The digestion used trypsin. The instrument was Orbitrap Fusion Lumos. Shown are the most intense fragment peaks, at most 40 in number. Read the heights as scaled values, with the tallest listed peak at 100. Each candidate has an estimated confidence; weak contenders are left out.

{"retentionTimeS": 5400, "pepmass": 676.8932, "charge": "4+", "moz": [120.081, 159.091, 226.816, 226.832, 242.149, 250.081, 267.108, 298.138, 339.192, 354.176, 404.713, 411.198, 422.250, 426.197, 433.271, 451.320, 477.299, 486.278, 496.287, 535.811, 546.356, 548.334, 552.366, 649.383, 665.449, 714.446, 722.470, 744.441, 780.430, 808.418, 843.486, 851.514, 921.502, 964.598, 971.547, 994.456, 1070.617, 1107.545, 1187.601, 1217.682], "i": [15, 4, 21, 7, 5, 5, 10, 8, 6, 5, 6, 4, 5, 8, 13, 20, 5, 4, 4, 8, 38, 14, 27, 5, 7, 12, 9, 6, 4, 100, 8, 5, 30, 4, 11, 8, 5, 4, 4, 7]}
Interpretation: [TMTpro]-QIPAEQVFPGAQGLLEGLTK[TMTpro]
Estimated probability: 99%
Other contenders: none
Chemical formula: C111[13C]14H204N26[15N]4O35; Monoisotopic mass: 2703.5456 Da; Intensity explained: 45%; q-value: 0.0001; Observed mass: 2703.544 Da; Residues whose order the peaks leave open: P3-A4, P9-L14
Fragment annotation: 546.356: b2+, 552.366: y2+, 451.320: y1+, 120.081: imm. F, 433.271: b1+, 714.446: b4+, 971.547: b6+, 722.470: y4+, 426.197: PAEQ internal, 843.486: b5+, 298.138: PAE internal, 1217.682: b8+, 665.449: y3+, 744.441: y12++, 851.514: y5+, 1070.617: b7+, 354.176: PGAQ internal, 411.198: PGAQG internal, 964.598: y6+